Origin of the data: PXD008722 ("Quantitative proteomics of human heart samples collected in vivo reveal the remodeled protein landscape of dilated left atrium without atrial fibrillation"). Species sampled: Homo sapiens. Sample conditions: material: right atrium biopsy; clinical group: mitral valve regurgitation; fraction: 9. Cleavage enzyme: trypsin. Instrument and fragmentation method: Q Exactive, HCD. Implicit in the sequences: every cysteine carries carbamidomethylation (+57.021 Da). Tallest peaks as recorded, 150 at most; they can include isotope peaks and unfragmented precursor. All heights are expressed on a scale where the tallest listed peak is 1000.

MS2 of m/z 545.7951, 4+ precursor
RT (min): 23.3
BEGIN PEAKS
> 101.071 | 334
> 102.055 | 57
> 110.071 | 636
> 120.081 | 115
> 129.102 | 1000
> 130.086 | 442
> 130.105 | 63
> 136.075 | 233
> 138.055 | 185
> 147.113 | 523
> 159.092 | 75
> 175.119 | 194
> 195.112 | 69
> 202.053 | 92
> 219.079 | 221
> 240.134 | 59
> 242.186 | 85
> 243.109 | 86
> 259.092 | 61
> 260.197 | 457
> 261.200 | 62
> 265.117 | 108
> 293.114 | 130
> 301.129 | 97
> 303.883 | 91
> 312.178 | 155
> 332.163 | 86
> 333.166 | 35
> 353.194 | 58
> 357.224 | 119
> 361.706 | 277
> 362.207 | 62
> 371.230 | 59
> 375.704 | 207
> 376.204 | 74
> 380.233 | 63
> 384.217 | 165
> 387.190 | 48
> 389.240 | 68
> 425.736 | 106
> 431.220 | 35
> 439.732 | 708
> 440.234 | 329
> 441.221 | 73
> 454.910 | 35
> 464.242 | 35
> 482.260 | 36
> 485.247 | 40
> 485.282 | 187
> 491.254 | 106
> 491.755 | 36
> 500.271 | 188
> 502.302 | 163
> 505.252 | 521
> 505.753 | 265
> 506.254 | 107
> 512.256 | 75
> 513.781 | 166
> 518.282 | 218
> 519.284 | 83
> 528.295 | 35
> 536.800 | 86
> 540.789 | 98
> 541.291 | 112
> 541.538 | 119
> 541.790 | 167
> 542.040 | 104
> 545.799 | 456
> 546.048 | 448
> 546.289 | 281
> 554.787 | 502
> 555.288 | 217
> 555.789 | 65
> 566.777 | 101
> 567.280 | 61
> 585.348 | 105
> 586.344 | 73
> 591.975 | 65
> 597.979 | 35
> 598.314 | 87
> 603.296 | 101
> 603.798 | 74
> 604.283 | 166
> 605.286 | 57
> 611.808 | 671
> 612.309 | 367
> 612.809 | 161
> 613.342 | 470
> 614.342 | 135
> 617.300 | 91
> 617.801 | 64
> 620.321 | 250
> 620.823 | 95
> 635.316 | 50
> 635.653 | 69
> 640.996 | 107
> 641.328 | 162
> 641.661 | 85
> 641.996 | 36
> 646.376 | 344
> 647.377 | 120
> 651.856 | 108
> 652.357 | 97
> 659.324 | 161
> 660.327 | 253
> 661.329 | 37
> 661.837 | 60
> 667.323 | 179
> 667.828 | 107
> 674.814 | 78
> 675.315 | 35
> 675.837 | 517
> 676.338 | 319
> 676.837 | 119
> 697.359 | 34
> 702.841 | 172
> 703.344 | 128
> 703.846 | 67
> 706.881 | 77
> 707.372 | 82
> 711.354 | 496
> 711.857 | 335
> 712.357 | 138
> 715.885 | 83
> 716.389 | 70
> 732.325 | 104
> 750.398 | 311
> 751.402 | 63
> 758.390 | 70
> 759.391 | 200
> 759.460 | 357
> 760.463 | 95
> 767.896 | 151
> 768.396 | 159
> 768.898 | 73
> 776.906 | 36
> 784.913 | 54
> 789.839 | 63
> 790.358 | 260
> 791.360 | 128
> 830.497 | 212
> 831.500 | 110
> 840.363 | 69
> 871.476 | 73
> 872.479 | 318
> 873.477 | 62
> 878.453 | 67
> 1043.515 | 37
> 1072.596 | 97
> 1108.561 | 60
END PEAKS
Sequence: RTVQQHQMVNQALKEEIK
Estimated confidence: 99%
Competing matches: nothing close
Elemental formula: C92H158N30O29S; Monoisotopic mass: 2179.1532 Da; Matched intensity: 71%; Bond coverage: 15 of 17; From protein: BolA-like protein 3 (BOLA3, Q53S33); Order taken from the database: R1-V3
What each peak is:
- imm. Q, 101.07
- imm. E, 102.06
- imm. H, 110.07
- y1-18, 129.10
- y1-17, 130.09
- y1-18 isotope, 130.11
- y1, 147.11
- y2-18, 242.19
- NQ internal, 243.11
- EE internal, 259.09
- y2, 260.20
- y2 isotope, 261.20
- b3, 357.22
- y3-18, 371.23
- b6^2+, 375.70
- b6^2+ isotope, 376.20
- y6^2+, 380.23
- y3, 389.24
- b7-17^2+, 431.22
- b7^2+, 439.73
- b7^2+ isotope, 440.23
- b4, 485.28
- y4-18, 500.27
- b8^2+, 505.25
- b8^2+ isotope, 505.75
- b8^2+ 2nd isotope, 506.25
- y4, 518.28
- y4 isotope, 519.28
- y9-17^2+, 528.30
- y9^2+, 536.80
- prec-18^4+, 541.29
- prec-17^4+, 541.54
- prec-17^4+ isotope, 541.79
- prec-17^4+ 2nd isotope, 542.04
- prec^4+, 545.80
- prec^4+ isotope, 546.05
- b9^2+, 554.79
- b9^2+ isotope, 555.29
- b9^2+ 2nd isotope, 555.79
- a5, 585.35
- b15^3+, 597.98
- b10-17^2+, 603.30
- b10-17^2+ isotope, 603.80
- b10^2+, 611.81
- b10^2+ isotope, 612.31
- b10^2+ 2nd isotope, 612.81
- b5, 613.34
- b5 isotope, 614.34
- b16^3+, 641.00
- b16^3+ isotope, 641.33
- b16^3+ 2nd isotope, 641.66
- b16^3+ 3rd isotope, 642.00
- y5, 646.38
- y5 isotope, 647.38
- y11^2+, 651.86
- y11^2+ isotope, 652.36
- b11-17^2+, 667.32
- b11-17^2+ isotope, 667.83
- b11^2+, 675.84
- b11^2+ isotope, 676.34
- b11^2+ 2nd isotope, 676.84
- b12-17^2+, 702.84
- b12-17^2+ isotope, 703.34
- b12-17^2+ 2nd isotope, 703.85
- y12-18^2+, 706.88
- y12-17^2+, 707.37
- b12^2+, 711.35
- b12^2+ isotope, 711.86
- b12^2+ 2nd isotope, 712.36
- y12^2+, 715.89
- y12^2+ isotope, 716.39
- b6, 750.40
- b6 isotope, 751.40
- b13-17^2+, 759.39
- y6, 759.46
- y6 isotope, 760.46
- b13^2+, 767.90
- b13^2+ isotope, 768.40
- b13^2+ 2nd isotope, 768.90
- y7, 830.50
- y7 isotope, 831.50
- b7, 878.45
- y9, 1072.60
- b9, 1108.56